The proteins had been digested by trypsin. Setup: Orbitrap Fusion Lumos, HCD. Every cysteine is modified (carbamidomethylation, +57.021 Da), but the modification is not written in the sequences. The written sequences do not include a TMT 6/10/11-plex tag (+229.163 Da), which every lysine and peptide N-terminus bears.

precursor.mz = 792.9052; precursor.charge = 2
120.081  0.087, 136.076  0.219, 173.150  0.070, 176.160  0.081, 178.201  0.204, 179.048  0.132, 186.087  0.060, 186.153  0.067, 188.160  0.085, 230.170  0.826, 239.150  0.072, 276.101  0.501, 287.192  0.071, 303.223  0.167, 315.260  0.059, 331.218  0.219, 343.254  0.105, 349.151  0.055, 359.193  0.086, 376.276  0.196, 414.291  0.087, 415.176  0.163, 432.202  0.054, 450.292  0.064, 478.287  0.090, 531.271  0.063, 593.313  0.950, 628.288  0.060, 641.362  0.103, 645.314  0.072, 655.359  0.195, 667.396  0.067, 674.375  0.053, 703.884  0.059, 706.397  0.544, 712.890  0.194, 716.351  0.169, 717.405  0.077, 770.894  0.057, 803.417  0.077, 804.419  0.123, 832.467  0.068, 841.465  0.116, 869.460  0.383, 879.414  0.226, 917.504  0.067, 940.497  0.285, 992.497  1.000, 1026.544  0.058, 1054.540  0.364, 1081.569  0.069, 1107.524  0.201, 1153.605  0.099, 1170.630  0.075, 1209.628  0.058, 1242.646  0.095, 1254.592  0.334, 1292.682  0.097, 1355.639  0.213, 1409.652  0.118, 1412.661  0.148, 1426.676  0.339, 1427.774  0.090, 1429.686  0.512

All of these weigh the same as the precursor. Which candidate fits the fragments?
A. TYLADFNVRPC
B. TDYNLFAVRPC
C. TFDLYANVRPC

The peptide is TFDLYANVRPC (C). Matched b and y ions: 12 for A, 10 for B and 20 for C.

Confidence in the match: 99%
Assigned peaks: 120.081 is Imm-F; 136.076 is Imm-Y; 179.048 is y_1; 186.087 is internal AN; 230.170 is tag ion; 276.101 is y_2; 303.223 is a_1; 331.218 is b_1; 349.151 is internal YAN; 415.176 is y_3-NH3; 432.202 is y_3; 450.292 is a_2; 478.287 is b_2; 531.271 is y_4; 593.313 is b_3; 628.288 is y_5-NH3; 645.314 is y_5; 655.359 is b_9++; 703.884 is b_10++; 706.397 is b_4; 716.351 is y_6; 841.465 is a_5; 869.460 is b_5; 879.414 is y_7; 940.497 is b_6; 992.497 is y_8; 1026.544 is a_7; 1054.540 is b_7; 1107.524 is y_9; 1153.605 is b_8; 1254.592 is y_10; 1292.682 is b_9-NH3